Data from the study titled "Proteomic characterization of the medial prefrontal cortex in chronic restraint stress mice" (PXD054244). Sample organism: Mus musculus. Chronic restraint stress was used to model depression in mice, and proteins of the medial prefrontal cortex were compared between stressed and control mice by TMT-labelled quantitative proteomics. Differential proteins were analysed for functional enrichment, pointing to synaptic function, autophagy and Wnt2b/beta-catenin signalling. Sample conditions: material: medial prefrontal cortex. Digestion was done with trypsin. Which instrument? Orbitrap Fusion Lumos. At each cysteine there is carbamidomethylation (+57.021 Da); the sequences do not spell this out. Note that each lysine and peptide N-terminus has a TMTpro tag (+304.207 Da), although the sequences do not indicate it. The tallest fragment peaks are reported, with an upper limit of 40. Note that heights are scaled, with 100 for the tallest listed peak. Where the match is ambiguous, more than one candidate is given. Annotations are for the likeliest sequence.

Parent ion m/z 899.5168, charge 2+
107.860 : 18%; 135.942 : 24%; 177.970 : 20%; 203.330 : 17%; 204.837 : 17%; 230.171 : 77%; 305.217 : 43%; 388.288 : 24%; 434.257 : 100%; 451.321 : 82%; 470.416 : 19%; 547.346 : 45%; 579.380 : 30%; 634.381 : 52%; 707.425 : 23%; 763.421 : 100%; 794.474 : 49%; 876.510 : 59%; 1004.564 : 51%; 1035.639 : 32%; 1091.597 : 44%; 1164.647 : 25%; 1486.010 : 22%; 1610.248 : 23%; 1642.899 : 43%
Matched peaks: 451.321: y1 | 579.380: y2 | 794.474: y4 | 1164.647: y7 | 434.257: b1 | 547.346: b2 | 634.381: b3 | 763.421: b4 | 876.510: b5 | 1004.564: b6 | 1091.597: b7 | 305.217: intact tag
Best candidate: EISELQSQQK
ID confidence: confident
Other contenders: -
Elemental formula: C65[13C]14H134N16[15N]4O26
Theoretical neutral mass: 1797.0129 Da
Precursor error: +3.4 ppm
Explained intensity: 65%
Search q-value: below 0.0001
Protein: Serine/threonine-protein kinase WNK2 (Wnk2, Q3UH66)
Species: Mus musculus
Residues the ladder does not order: none